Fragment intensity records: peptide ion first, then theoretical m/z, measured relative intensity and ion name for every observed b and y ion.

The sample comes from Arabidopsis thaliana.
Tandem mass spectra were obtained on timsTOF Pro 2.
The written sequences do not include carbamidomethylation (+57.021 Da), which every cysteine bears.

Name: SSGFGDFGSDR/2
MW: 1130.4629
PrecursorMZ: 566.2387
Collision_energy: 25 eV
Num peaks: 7
434.199 59 y4
581.268 100 y5
696.295 26 y6
753.316 48 y7
755.299 46 b8
900.385 29 y8
957.406 29 y9

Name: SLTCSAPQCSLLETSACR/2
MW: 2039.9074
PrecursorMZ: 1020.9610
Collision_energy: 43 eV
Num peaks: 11
406.187 20 y3
493.219 100 y4
594.266 47 y5
620.271 87 b6
723.309 50 y6
836.393 53 y7
845.382 65 b8
949.477 53 y8
1036.509 94 y9
1196.540 37 y10
1421.651 82 y12

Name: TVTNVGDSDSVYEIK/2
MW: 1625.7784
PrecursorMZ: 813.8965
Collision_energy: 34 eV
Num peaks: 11
416.214 30 b4
515.282 20 b5
552.303 52 y4
687.331 57 b7
738.403 40 y6
853.430 46 y7
1055.489 76 y9
1112.511 100 y10
1211.579 63 y11
1325.622 28 y12
1480.680 17 b14

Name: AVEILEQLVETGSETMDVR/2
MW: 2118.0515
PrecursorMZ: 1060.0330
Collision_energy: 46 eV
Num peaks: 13
300.155 51 b3
413.239 29 b4
526.324 100 b5
655.366 98 b6
783.425 73 b7
837.377 38 y7
894.399 67 y8
896.509 68 b8
995.446 15 y9
1124.489 62 y10
1223.557 94 y11
1282.689 73 b12
1464.700 25 y13

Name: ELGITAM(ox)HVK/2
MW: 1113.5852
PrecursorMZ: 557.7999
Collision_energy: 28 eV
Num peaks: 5
300.155 100 b3
601.313 32 y5
702.360 58 y6
815.444 67 y7
872.466 68 y8

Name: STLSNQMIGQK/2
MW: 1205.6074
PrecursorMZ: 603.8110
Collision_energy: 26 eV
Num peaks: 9
332.193 100 y3
445.277 76 y4
503.246 69 b5
576.317 44 y5
704.376 30 y6
762.345 62 b7
818.419 55 y7
905.451 48 y8
1018.535 34 y9

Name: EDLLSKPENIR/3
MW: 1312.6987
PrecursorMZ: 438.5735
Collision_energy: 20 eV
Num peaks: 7
358.161 100 b3
378.722 47 y6^2
402.246 40 y3
422.238 61 y7^2
478.780 97 y8^2
628.341 72 y5
756.436 29 y6